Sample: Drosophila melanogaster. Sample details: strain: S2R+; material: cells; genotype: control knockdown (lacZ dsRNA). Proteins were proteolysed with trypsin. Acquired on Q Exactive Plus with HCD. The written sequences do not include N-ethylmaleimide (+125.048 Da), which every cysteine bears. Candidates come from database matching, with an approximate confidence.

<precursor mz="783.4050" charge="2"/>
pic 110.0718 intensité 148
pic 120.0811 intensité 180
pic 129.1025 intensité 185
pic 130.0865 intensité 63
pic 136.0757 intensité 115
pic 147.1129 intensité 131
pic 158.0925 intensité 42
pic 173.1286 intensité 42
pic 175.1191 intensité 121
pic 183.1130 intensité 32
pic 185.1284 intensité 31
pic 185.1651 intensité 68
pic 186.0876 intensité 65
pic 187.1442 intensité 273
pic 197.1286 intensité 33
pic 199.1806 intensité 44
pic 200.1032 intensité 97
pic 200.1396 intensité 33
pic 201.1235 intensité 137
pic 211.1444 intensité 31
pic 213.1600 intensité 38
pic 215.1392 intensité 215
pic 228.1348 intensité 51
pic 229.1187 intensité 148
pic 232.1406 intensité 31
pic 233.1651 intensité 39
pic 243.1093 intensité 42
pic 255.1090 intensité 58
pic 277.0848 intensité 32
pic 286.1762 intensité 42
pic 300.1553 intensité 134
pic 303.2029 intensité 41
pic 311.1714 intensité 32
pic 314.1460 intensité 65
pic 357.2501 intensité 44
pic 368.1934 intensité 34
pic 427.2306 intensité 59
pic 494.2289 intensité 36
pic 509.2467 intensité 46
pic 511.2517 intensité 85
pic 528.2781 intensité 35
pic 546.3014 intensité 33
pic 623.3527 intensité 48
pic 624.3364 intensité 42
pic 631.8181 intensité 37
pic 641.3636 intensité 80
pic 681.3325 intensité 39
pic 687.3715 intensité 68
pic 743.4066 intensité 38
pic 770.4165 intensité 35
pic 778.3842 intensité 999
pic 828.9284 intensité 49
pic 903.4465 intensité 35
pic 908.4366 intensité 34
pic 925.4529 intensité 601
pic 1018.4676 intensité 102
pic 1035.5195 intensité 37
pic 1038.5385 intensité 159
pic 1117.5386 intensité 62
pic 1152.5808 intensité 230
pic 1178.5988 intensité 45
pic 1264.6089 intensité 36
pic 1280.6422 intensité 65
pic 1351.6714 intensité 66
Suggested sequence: TLAQNLFPTANYGR [secure, 99%]
Monoisotopic mass: 1564.7998 Da
Bond coverage: 10 of 13
From protein: tRNA (32-2'-O)-methyltransferase regulator THADA (THADA, Q9VWB9)
Organism: Drosophila melanogaster
Observed mass: 1564.795 Da
Residues whose order the peaks leave open: T1-L2, T9-A10, N11-Y12
Interpreted peaks: 120.0811: immonium F, 136.0757: immonium Y, 158.0925: y1-NH3, 175.1191: y1, 185.1284: internal LA, 186.0876: internal AN, 187.1442: a2, 197.1286: b2-H2O, 200.1032: internal AQ, 200.1396: internal NL-CO, 215.1392: b2, 228.1348: internal NL, 232.1406: y2, 243.1093: internal QN, 286.1762: b3, 314.1460: internal AQN, 427.2306: internal LAQN, 509.2467: y4, 511.2517: b5-NH3, 528.2781: b5, 623.3527: b6-H2O, 624.3364: b6-NH3, 631.8181: y11-H2O^2, 641.3636: b6, 681.3325: y6, 770.4165: b7-H2O, 778.3842: y7, 925.4529: y8, 1038.5385: y9, 1152.5808: y10, 1280.6422: y11, 1351.6714: y12